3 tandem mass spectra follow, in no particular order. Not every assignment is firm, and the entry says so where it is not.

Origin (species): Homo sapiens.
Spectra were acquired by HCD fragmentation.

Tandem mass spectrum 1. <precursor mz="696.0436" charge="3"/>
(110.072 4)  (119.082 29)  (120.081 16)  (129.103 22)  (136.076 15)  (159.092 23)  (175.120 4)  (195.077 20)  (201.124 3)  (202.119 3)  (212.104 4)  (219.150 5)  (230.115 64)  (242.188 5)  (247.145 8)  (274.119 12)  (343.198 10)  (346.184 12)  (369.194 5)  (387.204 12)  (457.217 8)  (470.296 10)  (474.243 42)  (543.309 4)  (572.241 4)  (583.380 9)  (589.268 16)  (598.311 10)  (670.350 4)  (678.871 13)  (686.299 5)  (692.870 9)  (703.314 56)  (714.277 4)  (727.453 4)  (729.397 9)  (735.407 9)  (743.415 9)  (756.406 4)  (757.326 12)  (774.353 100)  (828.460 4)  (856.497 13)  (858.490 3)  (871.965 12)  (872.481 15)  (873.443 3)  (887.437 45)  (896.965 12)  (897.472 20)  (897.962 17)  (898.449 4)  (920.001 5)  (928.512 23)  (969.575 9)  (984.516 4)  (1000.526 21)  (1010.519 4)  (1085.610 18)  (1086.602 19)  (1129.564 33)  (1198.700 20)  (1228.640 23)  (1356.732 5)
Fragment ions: y1 +R (175.120); y3 +GN (346.184); y4 +Q (474.243); y5 +D (589.268); y6 +N (703.314); y7 +A (774.353); y8 +I (887.437); y9 +I (1000.526); y10 +E (1129.564); y11 +V (1228.640); y12++ +R (692.870); b8 (858.490); b10 +VE (1086.602); y4-NH3 (457.217); y5-NH3 (572.241); y7-NH3 (757.326); a2 (129.103); internal VF-CO (219.150); internal VF (247.145); F immonium (120.081)
Putative IDs:
- VGVFKNGRVEIIANDQGNR (almost certain)
Modifications: none
Formula: C89H148N30O28
Calculated monoisotopic mass: 2085.1079 Da
Bond coverage: 11 of 18
Protein match: Endoplasmic reticulum chaperone BiP (HSPA5, P11021)
Neutral mass: 2085.109 Da

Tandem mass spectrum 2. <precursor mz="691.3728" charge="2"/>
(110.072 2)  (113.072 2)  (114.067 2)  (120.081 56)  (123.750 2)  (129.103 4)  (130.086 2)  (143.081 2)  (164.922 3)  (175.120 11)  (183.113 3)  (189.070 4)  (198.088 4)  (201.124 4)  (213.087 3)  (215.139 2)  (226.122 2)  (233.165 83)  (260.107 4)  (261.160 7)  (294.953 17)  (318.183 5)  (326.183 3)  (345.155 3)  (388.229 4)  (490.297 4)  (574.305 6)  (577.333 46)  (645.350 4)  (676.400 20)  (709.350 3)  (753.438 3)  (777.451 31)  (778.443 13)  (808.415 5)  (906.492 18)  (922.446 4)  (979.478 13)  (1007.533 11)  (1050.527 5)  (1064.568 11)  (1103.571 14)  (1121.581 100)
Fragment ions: y1 +R (175.120); y4 +TTL (490.297); y5 +S (577.333); y6 +V (676.400); y7 +T (777.451); y8 +E (906.492); y9 +T (1007.533); y10 +G (1064.568); y11 +G (1121.581); b2 +FI (261.160); b3 +G (318.183); y11-H2O (1103.571); a2 (233.165); internal TV-H2O (183.113); internal TV (201.124); internal TL (215.139); F immonium (120.081)
Putative IDs:
- FIGGTETVSTTLR (almost certain)
Modifications: none
Formula: C60H100N16O21
Calculated monoisotopic mass: 1380.7249 Da
Bond coverage: 9 of 12
Protein match: Cytochrome P450 2A6 (CYP2A6, P11509)
Neutral mass: 1380.731 Da

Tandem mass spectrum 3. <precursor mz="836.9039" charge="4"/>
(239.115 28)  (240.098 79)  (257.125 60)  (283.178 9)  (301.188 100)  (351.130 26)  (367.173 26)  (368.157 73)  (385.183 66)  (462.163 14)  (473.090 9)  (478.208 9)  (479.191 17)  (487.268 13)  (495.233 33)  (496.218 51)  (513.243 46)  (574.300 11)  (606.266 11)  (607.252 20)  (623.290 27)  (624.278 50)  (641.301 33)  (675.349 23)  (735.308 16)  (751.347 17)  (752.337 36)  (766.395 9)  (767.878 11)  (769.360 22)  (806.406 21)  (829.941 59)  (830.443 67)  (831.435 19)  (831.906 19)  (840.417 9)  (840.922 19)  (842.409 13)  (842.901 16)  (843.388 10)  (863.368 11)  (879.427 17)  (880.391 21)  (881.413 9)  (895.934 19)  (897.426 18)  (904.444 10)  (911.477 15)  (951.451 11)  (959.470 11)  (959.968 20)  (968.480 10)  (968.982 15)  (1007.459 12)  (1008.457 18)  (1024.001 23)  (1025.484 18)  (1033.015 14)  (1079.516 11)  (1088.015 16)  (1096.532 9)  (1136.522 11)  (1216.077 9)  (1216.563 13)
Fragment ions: no ion series assigned
Putative IDs: not identified
Neutral mass: 3343.586 Da